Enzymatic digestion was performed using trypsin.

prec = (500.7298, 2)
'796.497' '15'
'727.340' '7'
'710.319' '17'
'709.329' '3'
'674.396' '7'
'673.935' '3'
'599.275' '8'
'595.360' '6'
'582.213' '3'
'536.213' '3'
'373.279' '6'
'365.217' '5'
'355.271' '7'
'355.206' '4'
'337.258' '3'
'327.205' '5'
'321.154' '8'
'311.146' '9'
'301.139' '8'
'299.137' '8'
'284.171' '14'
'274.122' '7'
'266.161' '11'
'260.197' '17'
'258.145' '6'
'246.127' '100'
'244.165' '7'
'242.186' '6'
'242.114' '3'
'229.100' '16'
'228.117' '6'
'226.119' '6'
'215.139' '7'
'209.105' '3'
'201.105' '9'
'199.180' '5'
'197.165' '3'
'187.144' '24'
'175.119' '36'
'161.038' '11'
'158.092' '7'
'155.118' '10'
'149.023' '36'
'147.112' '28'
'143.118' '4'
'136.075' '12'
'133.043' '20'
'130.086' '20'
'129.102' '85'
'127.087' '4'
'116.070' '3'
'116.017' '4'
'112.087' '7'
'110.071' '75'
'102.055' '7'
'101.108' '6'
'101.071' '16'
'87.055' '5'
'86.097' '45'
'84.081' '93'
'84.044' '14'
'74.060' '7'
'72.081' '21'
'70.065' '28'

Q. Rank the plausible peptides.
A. {"C[Carbamidomethyl]IQDEAHK": "high"}

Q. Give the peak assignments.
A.
Imm-E-H2O	84.04
Imm-K-NH3	84.08
Imm-L/I	86.10
Imm-Q	101.07
Imm-K	101.11
Imm-E	102.06
Imm-H	110.07
y1-H2O	129.10
y1-NH3	130.09
a1	133.04
y1	147.11
a2	246.13
y2-H2O	266.16
b2	274.12
y2	284.17
y3	355.21
y5	599.28
y6-H2O	709.33
y6-NH3	710.32
y6	727.34

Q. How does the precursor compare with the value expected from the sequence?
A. Referenced to the computed m/z of 500.7295, the error is +0.7 ppm.

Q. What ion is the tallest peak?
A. The signal at m/z 246.127 corresponds to a2, namely the first 2 residues (CI), charge 1+, minus CO.